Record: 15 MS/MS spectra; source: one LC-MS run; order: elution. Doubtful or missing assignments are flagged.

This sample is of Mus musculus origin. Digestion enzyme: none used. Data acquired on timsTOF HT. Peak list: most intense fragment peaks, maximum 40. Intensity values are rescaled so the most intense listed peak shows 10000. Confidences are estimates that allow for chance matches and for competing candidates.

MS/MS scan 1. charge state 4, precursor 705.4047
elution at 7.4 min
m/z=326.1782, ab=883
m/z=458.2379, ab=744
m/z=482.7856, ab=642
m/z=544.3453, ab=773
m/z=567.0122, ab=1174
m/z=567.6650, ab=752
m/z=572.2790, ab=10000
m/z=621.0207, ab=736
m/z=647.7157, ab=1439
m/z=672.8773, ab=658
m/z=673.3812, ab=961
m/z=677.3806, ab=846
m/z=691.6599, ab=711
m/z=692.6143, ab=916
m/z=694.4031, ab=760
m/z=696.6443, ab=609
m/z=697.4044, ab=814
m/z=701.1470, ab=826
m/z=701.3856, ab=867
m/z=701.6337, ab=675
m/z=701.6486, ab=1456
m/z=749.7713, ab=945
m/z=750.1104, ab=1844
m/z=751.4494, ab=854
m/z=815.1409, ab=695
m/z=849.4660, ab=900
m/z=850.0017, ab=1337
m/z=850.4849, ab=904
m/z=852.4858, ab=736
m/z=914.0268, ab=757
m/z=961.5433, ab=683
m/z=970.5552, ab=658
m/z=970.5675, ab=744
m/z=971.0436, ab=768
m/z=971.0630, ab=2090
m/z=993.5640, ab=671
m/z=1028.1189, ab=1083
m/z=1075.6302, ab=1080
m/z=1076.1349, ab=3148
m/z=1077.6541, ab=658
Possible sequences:
- REATNPPIIQEEKPKKKKKAQEDL - strong, 90%
Modifications: none | Error: +6.5 ppm | Bond coverage: 7 of 23 | Species: Mus musculus
Peaks accounted for:
ion	m/z
y14^2	850.0017
y15^2	914.0268
y16^2	970.5675
y18^2	1075.6302
y19^3	749.7713
b4	458.2379
b5	572.2790
b21^3	815.1409
y16-18^2	961.5433
p-17^4	701.1470
y19^3 isotope	750.1104

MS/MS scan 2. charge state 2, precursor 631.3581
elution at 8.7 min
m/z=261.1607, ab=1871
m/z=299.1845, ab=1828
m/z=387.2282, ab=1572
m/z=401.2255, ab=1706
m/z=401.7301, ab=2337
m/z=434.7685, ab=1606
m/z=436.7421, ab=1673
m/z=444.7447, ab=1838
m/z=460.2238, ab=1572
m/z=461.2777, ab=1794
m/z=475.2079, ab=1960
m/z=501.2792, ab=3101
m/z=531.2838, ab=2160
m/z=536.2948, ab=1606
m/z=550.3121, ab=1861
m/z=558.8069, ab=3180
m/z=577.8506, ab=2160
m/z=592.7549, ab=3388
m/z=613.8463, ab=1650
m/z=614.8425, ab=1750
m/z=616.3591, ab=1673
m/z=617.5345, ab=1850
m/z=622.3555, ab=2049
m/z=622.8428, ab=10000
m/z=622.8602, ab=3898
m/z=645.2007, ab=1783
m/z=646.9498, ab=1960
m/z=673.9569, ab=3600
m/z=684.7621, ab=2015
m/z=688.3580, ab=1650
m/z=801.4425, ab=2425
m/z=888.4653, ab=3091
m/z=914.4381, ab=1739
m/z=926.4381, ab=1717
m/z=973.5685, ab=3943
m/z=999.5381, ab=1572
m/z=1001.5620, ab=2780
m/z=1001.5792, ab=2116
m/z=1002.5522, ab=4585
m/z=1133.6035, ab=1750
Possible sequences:
- GKRMQSLSLNK - strong, 90%
Modifications: none | Error: +3.5 ppm | Bond coverage: 4 of 10 | Species: Mus musculus
Peaks accounted for:
ion	m/z
y2	261.1607
y4	461.2777
b6	688.3580
b7	801.4425
b7^2	401.2255
b8	888.4653
b8^2	444.7447
b9	1001.5620
b9^2	501.2792
a9	973.5685
p-18^2	622.3555
p-17^2	622.8428
MQSL internal	460.2238

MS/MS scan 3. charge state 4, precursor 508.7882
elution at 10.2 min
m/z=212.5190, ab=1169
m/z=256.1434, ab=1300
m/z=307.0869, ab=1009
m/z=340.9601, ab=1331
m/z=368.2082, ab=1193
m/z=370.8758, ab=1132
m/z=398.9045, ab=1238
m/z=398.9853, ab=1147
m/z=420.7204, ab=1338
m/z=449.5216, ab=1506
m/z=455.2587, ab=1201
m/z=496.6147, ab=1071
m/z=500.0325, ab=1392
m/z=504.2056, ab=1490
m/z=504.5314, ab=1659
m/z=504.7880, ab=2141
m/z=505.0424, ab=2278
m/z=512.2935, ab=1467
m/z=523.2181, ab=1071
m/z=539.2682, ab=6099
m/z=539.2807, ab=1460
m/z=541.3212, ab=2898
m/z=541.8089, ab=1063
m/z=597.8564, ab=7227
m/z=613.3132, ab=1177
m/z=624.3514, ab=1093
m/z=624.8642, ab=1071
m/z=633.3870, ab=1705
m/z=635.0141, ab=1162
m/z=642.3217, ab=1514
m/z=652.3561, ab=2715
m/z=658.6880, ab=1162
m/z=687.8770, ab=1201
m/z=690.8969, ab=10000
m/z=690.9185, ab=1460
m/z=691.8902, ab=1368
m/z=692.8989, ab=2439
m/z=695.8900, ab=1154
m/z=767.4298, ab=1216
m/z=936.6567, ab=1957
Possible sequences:
- RPNNGIWIKLKRRHED - strong, 90%
Modifications: none | Error: -0.1 ppm | Bond coverage: 6 of 15
Peaks accounted for:
ion	m/z
y6^2	420.7204
y8^2	541.3212
y9^2	597.8564
y9^3	398.9045
y10^2	690.8969
b3	368.2082
b5	539.2682
b6	652.3561
y12-17^2	767.4298
p-17^4	504.5314

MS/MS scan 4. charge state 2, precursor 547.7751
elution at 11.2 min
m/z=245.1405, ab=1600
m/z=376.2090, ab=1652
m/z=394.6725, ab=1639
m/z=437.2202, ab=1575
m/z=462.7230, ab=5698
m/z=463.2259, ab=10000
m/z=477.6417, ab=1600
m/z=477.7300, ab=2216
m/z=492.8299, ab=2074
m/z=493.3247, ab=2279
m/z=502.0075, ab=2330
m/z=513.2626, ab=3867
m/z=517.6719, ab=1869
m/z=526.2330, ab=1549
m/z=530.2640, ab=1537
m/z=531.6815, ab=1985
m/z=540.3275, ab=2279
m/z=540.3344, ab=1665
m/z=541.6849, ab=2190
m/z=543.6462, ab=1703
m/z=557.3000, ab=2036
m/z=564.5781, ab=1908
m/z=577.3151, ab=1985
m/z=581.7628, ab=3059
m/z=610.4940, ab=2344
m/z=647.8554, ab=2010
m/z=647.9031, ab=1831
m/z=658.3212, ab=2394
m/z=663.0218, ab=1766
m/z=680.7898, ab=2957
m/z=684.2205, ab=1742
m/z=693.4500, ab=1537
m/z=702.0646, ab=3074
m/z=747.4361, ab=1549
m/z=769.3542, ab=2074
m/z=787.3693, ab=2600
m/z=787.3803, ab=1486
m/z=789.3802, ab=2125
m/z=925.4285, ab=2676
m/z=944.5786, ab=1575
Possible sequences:
- AVHEFQNLH - strong, 90%
Modifications: none | Error: +4.7 ppm | Bond coverage: 3 of 8 | Species: Mus musculus
Peaks accounted for:
ion	m/z
y5	658.3212
y6	787.3693
y7^2	462.7230
b4	437.2202
y6-18	769.3542

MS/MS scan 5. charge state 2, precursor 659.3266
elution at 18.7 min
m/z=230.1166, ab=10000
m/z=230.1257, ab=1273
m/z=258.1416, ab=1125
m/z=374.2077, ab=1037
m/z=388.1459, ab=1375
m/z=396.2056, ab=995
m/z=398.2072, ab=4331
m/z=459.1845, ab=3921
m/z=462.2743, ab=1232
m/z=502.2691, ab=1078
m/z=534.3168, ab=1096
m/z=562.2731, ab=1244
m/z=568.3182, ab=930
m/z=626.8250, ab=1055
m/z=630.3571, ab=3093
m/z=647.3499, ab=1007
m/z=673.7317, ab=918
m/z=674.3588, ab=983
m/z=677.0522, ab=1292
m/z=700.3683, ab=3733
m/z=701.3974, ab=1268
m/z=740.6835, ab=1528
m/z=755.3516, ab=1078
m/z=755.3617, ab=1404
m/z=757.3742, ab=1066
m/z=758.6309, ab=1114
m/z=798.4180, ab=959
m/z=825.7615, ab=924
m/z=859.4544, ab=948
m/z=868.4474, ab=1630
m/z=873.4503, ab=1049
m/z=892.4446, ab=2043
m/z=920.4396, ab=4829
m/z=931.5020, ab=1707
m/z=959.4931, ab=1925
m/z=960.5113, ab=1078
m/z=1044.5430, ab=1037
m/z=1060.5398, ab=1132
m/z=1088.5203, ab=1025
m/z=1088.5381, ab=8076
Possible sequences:
- [+42.0106]-SSGNAKIGYPAPN - very strong, 99%
Modifications: acetylation on the N-terminus | Error: +1.9 ppm | Bond coverage: 7 of 12 | Species: Mus musculus
Peaks accounted for:
ion	m/z
y2	230.1166
y4	398.2072
y8	859.4544
y10	1044.5430
b4	388.1459
b5	459.1845
b7	700.3683
b8	757.3742
b9	920.4396
b11	1088.5381
a11	1060.5398
KIGY internal	462.2743

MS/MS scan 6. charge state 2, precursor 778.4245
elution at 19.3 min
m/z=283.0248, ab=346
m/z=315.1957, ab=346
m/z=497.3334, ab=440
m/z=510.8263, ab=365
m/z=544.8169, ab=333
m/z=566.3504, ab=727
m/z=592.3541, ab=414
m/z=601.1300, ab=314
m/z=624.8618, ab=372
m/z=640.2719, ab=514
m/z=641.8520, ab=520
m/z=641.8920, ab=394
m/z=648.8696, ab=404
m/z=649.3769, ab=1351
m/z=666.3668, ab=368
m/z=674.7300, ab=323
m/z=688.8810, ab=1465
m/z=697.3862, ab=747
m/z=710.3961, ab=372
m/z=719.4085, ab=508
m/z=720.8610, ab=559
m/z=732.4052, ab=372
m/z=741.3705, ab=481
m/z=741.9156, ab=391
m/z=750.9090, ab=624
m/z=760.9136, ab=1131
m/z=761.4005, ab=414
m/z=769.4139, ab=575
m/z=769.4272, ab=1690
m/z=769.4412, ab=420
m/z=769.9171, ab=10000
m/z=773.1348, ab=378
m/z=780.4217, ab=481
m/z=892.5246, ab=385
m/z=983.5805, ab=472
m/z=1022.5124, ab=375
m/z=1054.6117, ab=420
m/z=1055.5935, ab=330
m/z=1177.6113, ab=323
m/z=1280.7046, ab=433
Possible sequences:
- QMNKAYKRLFLSG - strong, 90%
Modifications: none | Error: +0.2 ppm | Bond coverage: 5 of 12 | Species: Mus musculus
Peaks accounted for:
ion	m/z
y8	983.5805
y9	1054.6117
y11^2	648.8696
b10	1280.7046
b11^2	697.3862
b11-17^2	688.8810
b12-17^2	732.4052
p-18^2	769.4139
p-17^2	769.9171

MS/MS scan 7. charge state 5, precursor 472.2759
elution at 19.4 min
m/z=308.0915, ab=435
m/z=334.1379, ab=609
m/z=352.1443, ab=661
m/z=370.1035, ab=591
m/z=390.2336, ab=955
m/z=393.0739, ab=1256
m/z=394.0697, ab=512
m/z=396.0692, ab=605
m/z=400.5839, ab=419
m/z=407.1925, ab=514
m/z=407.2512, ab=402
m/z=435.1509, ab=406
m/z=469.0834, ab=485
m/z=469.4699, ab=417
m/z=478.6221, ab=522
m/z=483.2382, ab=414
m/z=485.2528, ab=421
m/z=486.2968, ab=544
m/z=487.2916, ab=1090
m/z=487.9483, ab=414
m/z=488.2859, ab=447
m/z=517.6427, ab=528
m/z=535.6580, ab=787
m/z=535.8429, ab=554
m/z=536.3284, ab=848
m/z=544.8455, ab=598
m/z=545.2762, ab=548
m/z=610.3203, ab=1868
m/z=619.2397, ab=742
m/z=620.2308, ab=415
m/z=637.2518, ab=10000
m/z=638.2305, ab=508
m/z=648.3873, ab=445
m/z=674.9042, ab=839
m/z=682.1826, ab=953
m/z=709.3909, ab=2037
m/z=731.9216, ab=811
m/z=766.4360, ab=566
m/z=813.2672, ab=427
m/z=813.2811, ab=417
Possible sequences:
- QVLKHRINVKFDAVVGYKDK - weak, 60%
Peaks accounted for:
ion	m/z
y3	390.2336
y5	610.3203
y6	709.3909
b9^2	544.8455
b8-18^2	486.2968
b9-18^2	535.8429
b9-17^2	536.3284
b13-18^2	766.4360
FDA internal	334.1379
YKD internal	407.1925
HRI internal	407.2512

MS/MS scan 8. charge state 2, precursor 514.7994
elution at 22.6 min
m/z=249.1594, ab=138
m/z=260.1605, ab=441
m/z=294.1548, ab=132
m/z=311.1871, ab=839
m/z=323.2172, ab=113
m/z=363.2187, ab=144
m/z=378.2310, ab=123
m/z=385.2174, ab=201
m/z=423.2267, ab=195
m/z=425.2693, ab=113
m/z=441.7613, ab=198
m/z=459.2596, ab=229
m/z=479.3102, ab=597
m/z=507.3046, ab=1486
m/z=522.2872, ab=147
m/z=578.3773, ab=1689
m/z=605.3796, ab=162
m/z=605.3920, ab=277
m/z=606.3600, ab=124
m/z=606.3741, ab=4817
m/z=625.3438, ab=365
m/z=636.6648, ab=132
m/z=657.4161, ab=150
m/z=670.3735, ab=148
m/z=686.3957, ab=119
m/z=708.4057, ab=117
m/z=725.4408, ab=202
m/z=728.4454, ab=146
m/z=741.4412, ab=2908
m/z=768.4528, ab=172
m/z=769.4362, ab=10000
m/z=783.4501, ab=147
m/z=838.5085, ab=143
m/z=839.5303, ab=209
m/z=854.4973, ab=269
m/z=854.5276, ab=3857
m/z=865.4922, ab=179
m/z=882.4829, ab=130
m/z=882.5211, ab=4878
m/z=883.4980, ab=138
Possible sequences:
- GPRPVVYLQ - very strong, 99%
Modifications: none | Error: +2.7 ppm | Bond coverage: 5 of 8 | Species: Mus musculus
Peaks accounted for:
ion	m/z
y2	260.1605
y3	423.2267
y4	522.2872
b3	311.1871
b5	507.3046
b6	606.3741
b7	769.4362
b7^2	385.2174
b8	882.5211
b8^2	441.7613
b3-17	294.1548
b8-17	865.4922
a5	479.3102
a6	578.3773
a7	741.4412
a8	854.5276
PVVY internal	459.2596

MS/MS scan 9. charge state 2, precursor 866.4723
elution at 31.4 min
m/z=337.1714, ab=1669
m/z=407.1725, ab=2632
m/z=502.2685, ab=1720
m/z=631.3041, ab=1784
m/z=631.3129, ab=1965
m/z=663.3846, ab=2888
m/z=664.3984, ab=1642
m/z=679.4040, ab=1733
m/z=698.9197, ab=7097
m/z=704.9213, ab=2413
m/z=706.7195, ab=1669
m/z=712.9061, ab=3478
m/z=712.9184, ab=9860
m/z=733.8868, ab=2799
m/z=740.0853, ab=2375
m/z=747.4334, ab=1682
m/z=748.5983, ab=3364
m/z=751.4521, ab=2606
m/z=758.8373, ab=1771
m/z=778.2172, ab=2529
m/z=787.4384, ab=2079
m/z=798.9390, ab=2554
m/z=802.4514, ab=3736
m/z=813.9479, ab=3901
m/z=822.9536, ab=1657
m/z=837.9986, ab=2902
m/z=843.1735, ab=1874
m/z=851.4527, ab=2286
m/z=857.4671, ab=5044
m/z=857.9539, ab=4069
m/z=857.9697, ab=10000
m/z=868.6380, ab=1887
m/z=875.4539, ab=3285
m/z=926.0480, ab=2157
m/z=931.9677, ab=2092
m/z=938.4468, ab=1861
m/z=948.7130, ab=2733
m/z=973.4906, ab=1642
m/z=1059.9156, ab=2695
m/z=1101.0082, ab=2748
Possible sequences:
- EIMKELIARQIVSDS - strong, 90%
Modifications: none | Error: +3.7 ppm | Bond coverage: 6 of 14 | Species: Mus musculus
Peaks accounted for:
ion	m/z
y4	407.1725
y8	875.4539
b4	502.2685
b5	631.3129
b11^2	663.3846
b12^2	712.9184
b14^2	813.9479
b13-18^2	747.4334
p-17^2	857.9539

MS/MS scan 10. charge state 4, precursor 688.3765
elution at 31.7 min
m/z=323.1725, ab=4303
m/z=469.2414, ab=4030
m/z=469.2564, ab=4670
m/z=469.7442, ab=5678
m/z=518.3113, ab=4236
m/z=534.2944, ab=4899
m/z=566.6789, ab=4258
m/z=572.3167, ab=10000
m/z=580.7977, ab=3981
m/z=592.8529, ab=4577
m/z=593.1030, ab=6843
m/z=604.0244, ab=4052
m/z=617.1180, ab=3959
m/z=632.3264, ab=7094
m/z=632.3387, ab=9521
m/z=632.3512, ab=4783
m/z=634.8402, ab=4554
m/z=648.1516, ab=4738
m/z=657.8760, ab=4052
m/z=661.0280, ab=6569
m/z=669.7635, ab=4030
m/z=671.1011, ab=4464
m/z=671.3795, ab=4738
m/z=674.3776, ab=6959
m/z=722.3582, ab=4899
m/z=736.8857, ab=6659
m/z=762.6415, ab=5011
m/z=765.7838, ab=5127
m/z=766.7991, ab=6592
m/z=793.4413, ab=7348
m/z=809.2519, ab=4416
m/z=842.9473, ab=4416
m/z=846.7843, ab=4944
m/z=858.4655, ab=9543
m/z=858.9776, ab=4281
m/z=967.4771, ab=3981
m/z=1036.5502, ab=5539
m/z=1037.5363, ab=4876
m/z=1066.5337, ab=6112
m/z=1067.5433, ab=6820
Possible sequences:
- SKGHRIEEVPELPLVVEDKVEGYK - strong, 90%
Modifications: none | Error: +4.3 ppm | Bond coverage: 6 of 23 | Species: Mus musculus
Peaks accounted for:
ion	m/z
y8	967.4771
y9	1066.5337
y15^3	572.3167
b8^2	469.2414
b9	1036.5502
b13^2	736.8857
b14^2	793.4413
y9 isotope	1067.5433

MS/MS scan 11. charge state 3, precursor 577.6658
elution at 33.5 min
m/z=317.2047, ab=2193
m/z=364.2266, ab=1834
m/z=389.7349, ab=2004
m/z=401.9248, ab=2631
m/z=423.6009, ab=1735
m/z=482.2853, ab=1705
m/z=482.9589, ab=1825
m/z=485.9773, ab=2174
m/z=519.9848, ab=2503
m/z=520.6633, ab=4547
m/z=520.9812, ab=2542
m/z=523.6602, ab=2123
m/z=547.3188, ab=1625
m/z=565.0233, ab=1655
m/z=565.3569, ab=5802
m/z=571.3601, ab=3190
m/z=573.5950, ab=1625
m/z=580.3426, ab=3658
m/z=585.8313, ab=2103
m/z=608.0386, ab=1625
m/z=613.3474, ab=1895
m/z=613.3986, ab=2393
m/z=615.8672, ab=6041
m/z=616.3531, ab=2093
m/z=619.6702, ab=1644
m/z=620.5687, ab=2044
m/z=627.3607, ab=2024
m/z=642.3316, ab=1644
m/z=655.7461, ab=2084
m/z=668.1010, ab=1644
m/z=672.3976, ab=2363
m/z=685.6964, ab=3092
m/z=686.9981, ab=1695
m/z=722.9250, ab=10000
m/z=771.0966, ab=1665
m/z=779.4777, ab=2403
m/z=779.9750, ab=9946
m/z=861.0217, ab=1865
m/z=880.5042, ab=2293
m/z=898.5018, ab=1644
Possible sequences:
- [+42.0106]-MLTLASKLKRDDGLK - strong, 90%
Modifications: acetylation on the N-terminus | Error: -0.3 ppm | Bond coverage: 5 of 14 | Species: Mus musculus
Peaks accounted for:
ion	m/z
y10^2	580.3426
y11^2	615.8672
y12^2	672.3976
y13^2	722.9250
y13^3	482.2853
y14^2	779.4777
y14^3	519.9848

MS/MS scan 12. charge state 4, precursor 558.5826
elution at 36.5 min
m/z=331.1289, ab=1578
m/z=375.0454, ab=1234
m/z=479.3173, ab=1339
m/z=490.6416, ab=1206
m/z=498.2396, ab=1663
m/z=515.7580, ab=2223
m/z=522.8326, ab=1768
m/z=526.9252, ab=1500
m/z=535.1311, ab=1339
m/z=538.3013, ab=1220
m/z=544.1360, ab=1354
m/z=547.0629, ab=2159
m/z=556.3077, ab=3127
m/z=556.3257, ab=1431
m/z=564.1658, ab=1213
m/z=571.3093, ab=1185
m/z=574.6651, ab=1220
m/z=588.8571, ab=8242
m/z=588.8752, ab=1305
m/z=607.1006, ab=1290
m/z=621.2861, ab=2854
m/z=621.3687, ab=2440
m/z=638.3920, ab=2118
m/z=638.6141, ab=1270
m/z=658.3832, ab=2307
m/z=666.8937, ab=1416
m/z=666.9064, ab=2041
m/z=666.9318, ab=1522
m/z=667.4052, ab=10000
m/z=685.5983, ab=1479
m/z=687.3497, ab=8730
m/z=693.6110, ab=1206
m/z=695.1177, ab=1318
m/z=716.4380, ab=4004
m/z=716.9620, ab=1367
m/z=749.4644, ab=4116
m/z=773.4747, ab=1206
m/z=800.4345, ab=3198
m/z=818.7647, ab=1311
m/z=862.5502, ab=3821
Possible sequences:
- AAGKEVMIVGVGEKIKGILYR - strong, 90%
Modifications: none | Error: +6.3 ppm | Bond coverage: 9 of 20 | Species: Mus musculus
Peaks accounted for:
ion	m/z
y5	621.3687
y6	749.4644
y7	862.5502
y10^2	588.8571
y11^2	638.3920
y12^2	666.9064
y13^2	716.4380
b6	556.3077
b7	687.3497
b8	800.4345
y12-17^2	658.3832
b6-18	538.3013

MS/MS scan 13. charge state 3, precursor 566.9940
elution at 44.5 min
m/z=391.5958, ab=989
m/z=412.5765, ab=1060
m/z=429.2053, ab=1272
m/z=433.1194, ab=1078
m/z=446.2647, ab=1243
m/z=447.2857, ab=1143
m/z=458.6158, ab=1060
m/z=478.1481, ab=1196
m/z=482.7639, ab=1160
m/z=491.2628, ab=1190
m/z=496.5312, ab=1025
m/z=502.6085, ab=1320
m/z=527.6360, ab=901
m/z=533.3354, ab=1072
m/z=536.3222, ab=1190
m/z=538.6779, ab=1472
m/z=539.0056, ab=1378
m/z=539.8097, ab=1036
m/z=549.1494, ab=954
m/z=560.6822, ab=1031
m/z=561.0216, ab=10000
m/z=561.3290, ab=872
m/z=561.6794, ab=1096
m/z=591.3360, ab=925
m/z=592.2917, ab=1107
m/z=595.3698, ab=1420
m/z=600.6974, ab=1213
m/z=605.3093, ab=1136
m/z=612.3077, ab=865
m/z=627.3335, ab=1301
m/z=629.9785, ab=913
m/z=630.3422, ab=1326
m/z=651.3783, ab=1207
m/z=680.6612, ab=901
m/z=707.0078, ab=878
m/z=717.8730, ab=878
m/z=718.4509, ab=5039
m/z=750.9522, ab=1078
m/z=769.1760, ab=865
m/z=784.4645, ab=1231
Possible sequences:
- MALKFFKDPLTFLK - weak, 60%
Peaks accounted for:
ion	m/z
y6	718.4509
y13^2	784.4645
b5	591.3360
b8^2	491.2628

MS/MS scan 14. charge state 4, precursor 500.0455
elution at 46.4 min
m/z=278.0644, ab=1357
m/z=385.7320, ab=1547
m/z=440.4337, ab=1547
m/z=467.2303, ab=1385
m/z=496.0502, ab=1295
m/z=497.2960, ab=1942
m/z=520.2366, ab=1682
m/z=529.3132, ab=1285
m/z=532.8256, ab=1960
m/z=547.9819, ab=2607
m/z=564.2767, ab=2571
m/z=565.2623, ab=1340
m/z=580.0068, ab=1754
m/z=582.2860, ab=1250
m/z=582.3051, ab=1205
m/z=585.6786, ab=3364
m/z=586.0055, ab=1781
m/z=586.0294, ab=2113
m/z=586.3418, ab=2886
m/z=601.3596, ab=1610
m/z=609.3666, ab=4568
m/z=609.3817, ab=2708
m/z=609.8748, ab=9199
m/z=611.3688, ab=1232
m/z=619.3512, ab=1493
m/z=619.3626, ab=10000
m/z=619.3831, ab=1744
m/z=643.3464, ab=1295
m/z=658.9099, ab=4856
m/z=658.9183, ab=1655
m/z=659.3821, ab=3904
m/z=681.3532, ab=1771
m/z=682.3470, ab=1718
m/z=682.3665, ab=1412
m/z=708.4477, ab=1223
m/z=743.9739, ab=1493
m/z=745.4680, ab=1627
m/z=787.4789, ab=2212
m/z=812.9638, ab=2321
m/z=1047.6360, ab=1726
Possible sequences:
- QPDGIAVVGIFLKIGREKG - strong, 90%
Modifications: none | Error: +3.0 ppm | Bond coverage: 6 of 18 | Species: Mus musculus
Peaks accounted for:
ion	m/z
y6	659.3821
y7	787.4789
y9	1047.6360
y11^2	609.3666
y12^2	658.9099
y13^2	708.4477
b6	582.2860
b7	681.3532
y7-17^2	385.7320
b6-18	564.2767
b6-17	565.2623

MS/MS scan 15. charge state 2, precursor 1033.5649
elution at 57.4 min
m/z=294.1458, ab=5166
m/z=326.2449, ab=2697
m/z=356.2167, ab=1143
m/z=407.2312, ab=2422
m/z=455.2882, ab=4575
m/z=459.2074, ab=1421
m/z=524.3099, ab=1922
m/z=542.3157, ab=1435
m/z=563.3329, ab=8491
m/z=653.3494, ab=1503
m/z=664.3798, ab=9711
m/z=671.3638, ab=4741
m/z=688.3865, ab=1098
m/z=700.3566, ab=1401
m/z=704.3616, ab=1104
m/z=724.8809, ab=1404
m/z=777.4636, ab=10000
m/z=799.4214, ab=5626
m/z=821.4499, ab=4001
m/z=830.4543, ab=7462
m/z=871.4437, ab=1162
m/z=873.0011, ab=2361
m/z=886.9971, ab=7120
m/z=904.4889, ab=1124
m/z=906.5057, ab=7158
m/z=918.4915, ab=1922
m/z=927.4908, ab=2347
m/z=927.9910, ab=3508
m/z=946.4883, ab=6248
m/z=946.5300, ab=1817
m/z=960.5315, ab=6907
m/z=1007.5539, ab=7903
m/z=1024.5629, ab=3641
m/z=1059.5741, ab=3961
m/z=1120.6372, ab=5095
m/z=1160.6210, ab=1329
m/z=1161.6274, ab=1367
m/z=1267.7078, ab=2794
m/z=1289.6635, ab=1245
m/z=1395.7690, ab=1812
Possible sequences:
- VLLESEQFLTELTRLFQ - very strong, 99%
Modifications: none | Error: +2.8 ppm | Bond coverage: 15 of 16 | Species: Mus musculus
Peaks accounted for:
ion	m/z
y2	294.1458
y3	407.2312
y4	563.3329
y5	664.3798
y6	777.4636
y7	906.5057
y8	1007.5539
y9	1120.6372
y10	1267.7078
y11	1395.7690
y15^2	927.4908
b3	326.2449
b4	455.2882
b5	542.3157
b6	671.3638
b7	799.4214
b8	946.4883
b9	1059.5741
b10	1160.6210
b11	1289.6635
b14^2	830.4543
b15^2	886.9971
b16^2	960.5315
y15-18^2	918.4915
b5-18	524.3099
b6-18	653.3494
b14-18^2	821.4499
p-18^2	1024.5629
LLE internal	356.2167
LESE internal	459.2074
y15^2 isotope	927.9910
b10 isotope	1161.6274